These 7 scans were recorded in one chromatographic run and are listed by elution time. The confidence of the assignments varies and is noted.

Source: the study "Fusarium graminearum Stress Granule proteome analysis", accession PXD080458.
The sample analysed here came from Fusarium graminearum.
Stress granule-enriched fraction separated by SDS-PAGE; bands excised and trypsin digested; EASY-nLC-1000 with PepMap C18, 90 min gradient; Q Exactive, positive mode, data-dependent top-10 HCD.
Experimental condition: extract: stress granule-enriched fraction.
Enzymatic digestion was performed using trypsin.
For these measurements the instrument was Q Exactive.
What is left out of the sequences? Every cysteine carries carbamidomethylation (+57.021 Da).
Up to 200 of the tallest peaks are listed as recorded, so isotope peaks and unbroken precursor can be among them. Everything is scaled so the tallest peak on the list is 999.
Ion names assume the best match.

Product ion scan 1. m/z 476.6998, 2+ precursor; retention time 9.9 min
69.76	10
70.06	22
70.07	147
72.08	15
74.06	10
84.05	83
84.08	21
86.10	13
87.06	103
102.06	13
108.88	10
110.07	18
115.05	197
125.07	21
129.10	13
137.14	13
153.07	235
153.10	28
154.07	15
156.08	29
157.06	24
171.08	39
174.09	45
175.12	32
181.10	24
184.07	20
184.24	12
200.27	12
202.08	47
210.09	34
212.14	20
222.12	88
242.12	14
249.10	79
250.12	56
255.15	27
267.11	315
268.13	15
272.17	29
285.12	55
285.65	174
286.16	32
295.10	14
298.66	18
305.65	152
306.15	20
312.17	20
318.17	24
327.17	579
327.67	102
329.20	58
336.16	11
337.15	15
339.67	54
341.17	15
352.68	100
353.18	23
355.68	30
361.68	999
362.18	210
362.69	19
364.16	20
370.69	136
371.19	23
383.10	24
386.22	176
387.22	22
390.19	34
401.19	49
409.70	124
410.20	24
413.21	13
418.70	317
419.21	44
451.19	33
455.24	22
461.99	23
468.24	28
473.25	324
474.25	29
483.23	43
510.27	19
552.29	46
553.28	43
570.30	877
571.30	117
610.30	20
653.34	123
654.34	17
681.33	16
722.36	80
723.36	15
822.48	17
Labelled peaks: none made
Rank 1: unassigned

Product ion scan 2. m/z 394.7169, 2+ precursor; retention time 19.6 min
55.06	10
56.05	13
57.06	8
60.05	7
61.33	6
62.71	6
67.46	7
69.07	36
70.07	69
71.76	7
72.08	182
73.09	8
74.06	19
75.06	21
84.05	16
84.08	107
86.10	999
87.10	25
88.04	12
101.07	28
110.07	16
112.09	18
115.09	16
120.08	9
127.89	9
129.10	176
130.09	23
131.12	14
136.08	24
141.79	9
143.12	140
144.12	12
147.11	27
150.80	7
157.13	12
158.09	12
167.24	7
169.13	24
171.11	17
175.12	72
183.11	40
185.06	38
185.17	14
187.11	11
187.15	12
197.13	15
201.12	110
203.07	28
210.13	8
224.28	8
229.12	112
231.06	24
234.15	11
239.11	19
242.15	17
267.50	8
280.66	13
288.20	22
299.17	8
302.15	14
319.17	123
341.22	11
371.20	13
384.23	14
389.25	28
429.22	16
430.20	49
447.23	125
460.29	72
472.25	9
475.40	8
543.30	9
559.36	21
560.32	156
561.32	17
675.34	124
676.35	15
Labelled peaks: imm(S) at 60.05, imm(Q-NH3) at 84.05, imm(L/I) at 86.10, imm(L/I) iso1 at 87.10, imm(D) at 88.04, imm(Q) at 101.07, imm(R-NH3) at 112.09, y1-NH3 at 158.09, y1 at 175.12, a2 at 201.12, b2 at 229.12, internal LQ at 242.15, y5^2+ at 280.66, internal LQG at 299.17, y3-NH3 at 302.15, y3 at 319.17, y4-H2O at 429.22, y4-NH3 at 430.20, y4 at 447.23, y5 at 560.32, y5 iso1 at 561.32, y6 at 675.34, y6 iso1 at 676.35
Rank 1: IDLQGSR
Conf.: 90%
Other candidates: none
Modified residues: none; Chemical formula: C32H57N11O12; Calculated mass: 787.4188 Da; Error: +0.5 ppm; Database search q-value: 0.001

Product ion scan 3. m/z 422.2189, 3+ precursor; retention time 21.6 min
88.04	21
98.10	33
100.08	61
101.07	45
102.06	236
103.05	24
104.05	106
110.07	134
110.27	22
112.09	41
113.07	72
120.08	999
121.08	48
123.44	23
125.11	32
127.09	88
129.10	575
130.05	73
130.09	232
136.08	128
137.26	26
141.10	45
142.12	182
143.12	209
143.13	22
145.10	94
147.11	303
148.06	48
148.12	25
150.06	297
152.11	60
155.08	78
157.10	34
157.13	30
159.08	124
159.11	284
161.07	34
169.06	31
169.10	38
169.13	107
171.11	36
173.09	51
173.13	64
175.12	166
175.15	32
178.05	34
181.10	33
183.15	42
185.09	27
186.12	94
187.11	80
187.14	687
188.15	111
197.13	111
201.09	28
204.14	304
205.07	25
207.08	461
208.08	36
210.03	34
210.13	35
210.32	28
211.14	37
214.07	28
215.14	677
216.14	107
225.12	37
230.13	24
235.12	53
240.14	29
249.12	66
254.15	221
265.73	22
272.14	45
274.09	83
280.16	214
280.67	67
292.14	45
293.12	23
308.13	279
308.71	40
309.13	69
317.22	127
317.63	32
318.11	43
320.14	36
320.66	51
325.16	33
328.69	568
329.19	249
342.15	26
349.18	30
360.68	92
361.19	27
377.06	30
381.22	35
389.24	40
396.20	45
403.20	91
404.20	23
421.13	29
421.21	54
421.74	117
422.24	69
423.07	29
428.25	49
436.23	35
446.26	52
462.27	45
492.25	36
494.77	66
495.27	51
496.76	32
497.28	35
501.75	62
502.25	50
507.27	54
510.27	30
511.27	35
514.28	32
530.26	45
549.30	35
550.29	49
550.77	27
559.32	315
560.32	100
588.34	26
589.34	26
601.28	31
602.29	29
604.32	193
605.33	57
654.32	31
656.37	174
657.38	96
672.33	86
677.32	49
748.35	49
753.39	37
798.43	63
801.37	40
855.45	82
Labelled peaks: none made
Rank 1: none found

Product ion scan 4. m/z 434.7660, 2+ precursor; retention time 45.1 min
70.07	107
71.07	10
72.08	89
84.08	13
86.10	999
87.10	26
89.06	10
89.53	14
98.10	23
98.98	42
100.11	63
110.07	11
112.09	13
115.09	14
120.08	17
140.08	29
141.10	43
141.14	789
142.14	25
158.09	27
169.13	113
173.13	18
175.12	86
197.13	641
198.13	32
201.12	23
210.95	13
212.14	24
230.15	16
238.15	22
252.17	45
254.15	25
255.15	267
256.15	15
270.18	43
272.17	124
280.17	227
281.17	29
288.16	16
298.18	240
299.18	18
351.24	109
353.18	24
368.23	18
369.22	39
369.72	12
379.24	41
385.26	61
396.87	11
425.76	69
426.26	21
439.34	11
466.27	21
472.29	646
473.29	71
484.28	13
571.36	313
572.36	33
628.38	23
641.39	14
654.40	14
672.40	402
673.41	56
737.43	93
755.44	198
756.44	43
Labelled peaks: imm(P) at 70.07, imm(L/I) at 86.10, imm(L/I) iso1 at 87.10, imm(R-NH3) at 112.09, y1-NH3 at 158.09, y1 at 175.12, b2-H2O at 197.13, b2-H2O iso1 at 198.13, y2-NH3 at 255.15, y2-NH3 iso1 at 256.15, y2 at 272.17, y3-NH3 at 368.23, y7-H2O^2+ at 369.22, y7-H2O^2+ iso1 at 369.72, y3 at 385.26, p-H2O^2+ at 425.76, p-H2O^2+ iso1 at 426.26, b5-H2O at 466.27, b5 at 484.28, y6 at 654.40, y7-H2O at 737.43, y7 at 755.44, y7 iso1 at 756.44
Rank 1: LTPATLPR
Conf.: 80%
Other candidates: none

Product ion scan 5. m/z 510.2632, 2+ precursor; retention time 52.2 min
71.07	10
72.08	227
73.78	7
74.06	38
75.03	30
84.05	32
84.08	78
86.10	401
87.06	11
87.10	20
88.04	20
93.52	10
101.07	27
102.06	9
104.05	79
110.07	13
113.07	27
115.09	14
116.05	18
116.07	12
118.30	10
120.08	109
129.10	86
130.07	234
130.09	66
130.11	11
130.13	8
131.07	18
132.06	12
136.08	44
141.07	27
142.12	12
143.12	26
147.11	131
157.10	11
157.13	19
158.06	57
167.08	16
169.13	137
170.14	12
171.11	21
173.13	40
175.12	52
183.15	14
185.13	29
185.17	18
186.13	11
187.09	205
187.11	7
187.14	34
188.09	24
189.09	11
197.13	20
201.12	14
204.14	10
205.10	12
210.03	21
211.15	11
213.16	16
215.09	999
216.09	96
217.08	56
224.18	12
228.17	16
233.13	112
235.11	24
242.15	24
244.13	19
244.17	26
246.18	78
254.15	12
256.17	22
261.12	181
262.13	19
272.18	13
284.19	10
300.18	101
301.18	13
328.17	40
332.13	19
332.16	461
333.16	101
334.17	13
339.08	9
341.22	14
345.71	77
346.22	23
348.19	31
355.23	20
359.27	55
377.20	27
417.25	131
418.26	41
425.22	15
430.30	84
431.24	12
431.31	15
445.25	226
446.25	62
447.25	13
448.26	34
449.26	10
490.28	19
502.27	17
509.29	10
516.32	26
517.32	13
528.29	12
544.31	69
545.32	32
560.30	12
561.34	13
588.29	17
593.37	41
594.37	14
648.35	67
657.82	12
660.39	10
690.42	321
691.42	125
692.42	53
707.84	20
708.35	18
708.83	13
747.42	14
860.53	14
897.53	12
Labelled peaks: none made
Rank 1: unidentified

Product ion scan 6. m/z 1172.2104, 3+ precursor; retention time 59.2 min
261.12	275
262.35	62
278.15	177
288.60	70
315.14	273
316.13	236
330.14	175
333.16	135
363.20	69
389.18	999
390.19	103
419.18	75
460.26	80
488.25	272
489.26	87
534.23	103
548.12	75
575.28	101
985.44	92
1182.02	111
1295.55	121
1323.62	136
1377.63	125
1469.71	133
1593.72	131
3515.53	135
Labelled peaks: none made
Rank 1: no peptide assigned

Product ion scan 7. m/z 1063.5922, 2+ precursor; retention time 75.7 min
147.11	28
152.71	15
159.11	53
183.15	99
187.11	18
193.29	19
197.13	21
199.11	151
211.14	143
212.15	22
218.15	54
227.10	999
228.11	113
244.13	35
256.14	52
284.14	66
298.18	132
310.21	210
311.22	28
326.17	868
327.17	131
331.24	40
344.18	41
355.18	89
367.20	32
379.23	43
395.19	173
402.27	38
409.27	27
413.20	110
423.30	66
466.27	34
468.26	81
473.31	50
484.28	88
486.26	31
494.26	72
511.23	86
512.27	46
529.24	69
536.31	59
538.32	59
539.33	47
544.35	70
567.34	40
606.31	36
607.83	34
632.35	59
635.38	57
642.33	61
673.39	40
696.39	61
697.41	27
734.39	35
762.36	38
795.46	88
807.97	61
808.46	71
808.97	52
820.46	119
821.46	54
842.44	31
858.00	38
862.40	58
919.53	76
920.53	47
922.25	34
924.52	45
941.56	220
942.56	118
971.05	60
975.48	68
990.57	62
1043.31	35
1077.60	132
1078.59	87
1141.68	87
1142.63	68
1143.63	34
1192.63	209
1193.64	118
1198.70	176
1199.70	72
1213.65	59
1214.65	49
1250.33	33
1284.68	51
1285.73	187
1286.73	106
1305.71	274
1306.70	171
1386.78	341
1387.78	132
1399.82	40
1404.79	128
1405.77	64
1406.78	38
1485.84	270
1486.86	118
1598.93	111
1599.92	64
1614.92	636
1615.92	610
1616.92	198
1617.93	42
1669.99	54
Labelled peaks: none made
Rank 1: unassigned